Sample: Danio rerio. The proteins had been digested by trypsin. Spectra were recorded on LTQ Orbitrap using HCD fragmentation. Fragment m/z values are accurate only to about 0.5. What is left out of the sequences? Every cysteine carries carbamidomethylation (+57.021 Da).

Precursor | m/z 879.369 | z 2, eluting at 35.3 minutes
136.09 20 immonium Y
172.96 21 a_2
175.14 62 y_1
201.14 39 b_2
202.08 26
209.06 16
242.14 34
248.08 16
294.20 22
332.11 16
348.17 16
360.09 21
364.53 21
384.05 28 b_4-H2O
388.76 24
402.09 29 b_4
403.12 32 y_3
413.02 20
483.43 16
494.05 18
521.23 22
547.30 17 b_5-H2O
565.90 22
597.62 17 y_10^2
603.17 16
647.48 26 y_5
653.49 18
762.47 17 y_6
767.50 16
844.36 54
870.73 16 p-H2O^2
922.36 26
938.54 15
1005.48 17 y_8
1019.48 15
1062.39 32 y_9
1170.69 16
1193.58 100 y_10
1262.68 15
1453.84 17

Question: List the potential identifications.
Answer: AESNYMGKDDEDLDR (near certain)

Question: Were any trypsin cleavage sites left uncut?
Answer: Number missed: 1, directly after K8.